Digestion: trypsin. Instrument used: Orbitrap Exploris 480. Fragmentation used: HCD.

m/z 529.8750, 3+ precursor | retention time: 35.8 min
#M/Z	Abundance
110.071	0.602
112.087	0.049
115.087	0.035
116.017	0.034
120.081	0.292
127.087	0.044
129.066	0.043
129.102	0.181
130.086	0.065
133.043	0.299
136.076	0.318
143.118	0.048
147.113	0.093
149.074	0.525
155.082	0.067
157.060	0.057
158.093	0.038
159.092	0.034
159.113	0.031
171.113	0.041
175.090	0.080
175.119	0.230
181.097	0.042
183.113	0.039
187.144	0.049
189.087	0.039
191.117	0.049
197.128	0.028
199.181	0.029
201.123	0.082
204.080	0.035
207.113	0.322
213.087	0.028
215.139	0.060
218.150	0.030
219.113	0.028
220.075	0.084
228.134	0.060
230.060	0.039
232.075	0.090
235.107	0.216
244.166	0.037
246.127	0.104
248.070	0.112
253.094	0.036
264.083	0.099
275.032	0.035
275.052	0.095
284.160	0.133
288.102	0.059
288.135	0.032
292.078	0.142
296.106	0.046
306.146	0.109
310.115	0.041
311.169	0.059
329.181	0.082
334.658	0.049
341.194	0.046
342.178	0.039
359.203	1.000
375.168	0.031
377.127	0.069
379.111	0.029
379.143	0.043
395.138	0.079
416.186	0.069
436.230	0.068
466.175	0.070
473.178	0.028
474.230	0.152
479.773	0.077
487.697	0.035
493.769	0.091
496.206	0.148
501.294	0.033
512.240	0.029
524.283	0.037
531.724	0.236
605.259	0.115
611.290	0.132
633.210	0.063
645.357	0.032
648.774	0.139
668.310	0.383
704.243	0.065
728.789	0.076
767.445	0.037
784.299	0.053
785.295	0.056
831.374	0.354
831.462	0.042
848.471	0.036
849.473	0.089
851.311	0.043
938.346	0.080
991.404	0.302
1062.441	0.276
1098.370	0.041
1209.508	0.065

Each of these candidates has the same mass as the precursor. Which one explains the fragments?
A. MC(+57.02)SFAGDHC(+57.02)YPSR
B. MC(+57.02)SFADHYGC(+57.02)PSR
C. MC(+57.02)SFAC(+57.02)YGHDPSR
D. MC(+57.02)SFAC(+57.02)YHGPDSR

Candidate C, MC(+57.02)SFAC(+57.02)YGHDPSR. Matching b and y ions: 12 for A, 12 for B, 19 for C and 16 for D.

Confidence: secure, 99%
Ion assignments: immonium H (110.071), immonium R-NH3 (112.087), immonium F (120.081), immonium C(cam) (133.043), immonium Y (136.076), y1-NH3 (158.093), y1 (175.119), internal FA-CO (191.117), internal AC(+57.02)-CO (204.080), internal SF-CO (207.113), internal DP (213.087), internal FA (219.113), internal C(+57.02)S-CO (220.075), internal C(+57.02)S-H2O (230.060), internal AC(+57.02) (232.075), internal SF (235.107), internal C(+57.02)S (248.070), internal HD (253.094), a2 (264.083), b2 (292.078), y5²⁺ (306.146), internal GHD (310.115), y6²⁺ (334.658), y3-H2O (341.194), y3-NH3 (342.178), y3 (359.203), internal C(+57.02)SF-H2O (377.127), b3 (379.111), internal FAC(+57.02) (379.143), internal C(+57.02)SF (395.138), y7²⁺ (416.186), internal C(+57.02)SFA (466.175), internal YGHD (473.178), y4 (474.230), y8-NH3²⁺ (487.697), y8²⁺ (496.206), y9²⁺ (531.724), y10²⁺ (605.259), y5 (611.290), y11²⁺ (648.774), y6 (668.310), y12²⁺ (728.789), y7 (831.374), y8 (991.404), y9 (1062.441), y10 (1209.508)